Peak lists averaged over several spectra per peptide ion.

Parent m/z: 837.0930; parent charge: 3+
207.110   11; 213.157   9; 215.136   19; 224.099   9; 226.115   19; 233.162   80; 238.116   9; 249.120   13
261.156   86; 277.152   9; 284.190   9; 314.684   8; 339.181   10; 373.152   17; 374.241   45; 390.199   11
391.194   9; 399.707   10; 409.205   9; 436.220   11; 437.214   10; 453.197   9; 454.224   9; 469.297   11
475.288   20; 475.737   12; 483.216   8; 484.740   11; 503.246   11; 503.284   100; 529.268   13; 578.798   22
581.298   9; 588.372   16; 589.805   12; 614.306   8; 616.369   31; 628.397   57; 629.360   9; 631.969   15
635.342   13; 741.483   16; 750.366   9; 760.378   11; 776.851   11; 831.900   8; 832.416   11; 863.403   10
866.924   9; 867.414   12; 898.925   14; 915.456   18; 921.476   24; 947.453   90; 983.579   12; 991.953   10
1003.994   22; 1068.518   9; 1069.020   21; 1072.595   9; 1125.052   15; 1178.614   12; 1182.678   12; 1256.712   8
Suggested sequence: FLLELPAGM[Oxidation]LDDEKGDFVGTAVR
Reliability: 90%
Modified residues: oxidation on M9
Formula: C112H177N27O36S
Calculated mass: 2508.2570 Da
Backbone bonds with an ion: 9 of 22
Order not shown by the fragments: F1-L2, G8-D12, E13-K14, G15-V18, G19-R23
Ions assigned:
m/z 921.476: y9
m/z 1178.614: y11
m/z 589.805: y11++
m/z 863.403: y16++
m/z 898.925: y17++
m/z 947.453: y18++
m/z 1068.518: y20++
m/z 1125.052: y21++
m/z 750.366: y21+++
m/z 261.156: b2
m/z 374.241: b3
m/z 503.284: b4
m/z 616.369: b5
m/z 1003.994: b18++
m/z 581.298: y11-NH3++
m/z 866.924: y17-CH4SO++
m/z 915.456: y18-CH4SO++
m/z 233.162: a2
m/z 475.288: a4
m/z 588.372: a5
m/z 226.115: internal PAG
m/z 373.152: internal PAGM[Oxidation]
m/z 469.297: internal LLEL
m/z 867.414: y17-CH4SO++ isotope
m/z 1069.020: y20++ isotope

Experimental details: The sample material stems from Zea mays. Peptide fragmentation: CID.